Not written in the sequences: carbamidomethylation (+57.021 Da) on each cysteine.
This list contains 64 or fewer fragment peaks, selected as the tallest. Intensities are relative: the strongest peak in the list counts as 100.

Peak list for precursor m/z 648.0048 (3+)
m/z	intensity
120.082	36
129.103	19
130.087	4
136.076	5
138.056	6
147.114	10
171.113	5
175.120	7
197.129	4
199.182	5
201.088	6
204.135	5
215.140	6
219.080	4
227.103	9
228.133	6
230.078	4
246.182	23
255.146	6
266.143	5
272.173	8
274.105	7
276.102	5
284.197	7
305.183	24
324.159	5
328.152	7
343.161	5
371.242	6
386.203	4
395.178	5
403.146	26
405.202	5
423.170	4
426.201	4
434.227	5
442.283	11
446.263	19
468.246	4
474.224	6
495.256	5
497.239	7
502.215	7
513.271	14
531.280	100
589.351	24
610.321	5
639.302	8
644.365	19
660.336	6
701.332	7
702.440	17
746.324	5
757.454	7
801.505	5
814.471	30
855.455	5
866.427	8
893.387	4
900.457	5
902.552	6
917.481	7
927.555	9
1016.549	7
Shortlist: {"AM(ox)GFPPEFFTVLFAVPR": 0.99}
Precursor mass error: +3.4 ppm | Explained intensity: 25% | Bond coverage: 13 of 16
Fragment ions: 175.12 -> y1, 272.17 -> y2, 371.24 -> y3, 442.28 -> y4, 589.35 -> y5, 702.44 -> y6, 801.51 -> y7, 902.55 -> y8, 219.08 -> b2, 276.10 -> b3, 423.17 -> b4, 746.32 -> b7, 893.39 -> b8, 255.15 -> y2-NH3, 502.22 -> b5-H2O, 395.18 -> a4, 324.16 -> internal PPE, 120.08 -> imm(F)

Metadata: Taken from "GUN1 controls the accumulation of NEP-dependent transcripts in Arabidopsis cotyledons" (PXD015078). Taxonomy: Arabidopsis thaliana. The proteins had been digested by trypsin. MS/MS acquired on Q Exactive.